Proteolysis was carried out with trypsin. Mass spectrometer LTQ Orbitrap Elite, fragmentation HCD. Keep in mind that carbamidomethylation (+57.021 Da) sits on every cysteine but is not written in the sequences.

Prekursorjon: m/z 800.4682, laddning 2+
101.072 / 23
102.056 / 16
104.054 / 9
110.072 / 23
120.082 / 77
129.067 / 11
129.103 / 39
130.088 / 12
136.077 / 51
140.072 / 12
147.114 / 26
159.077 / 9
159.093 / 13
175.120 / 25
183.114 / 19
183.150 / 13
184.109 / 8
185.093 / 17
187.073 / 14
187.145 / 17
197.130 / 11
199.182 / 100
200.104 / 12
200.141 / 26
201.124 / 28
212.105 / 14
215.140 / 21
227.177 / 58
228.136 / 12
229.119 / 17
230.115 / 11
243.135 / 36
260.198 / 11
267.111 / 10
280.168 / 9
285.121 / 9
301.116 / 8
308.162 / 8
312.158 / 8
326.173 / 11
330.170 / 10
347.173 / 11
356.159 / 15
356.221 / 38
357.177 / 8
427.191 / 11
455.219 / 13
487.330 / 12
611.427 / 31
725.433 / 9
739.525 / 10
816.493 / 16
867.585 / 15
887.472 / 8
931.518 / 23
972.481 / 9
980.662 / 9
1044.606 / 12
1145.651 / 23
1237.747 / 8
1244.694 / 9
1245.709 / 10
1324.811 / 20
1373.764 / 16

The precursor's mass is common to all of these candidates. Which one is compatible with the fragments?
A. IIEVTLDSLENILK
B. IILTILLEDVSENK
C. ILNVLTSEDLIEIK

A. Ion matches (b and y): 10 for A, 3 for B and 4 for C.

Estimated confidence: 0.99
Peak annotations: a2 199.182; b2 227.177; y1-18 129.103; b3 356.221; y1 147.114; y10 1145.651; y8 931.518; y7 816.493; immonium E 102.056; y12 1373.764; y4 487.330; y1-17 130.088; y9 1044.606; y2 260.198; int(EVT) 330.170; int(LEN) 357.177; int(EVT-18) 312.158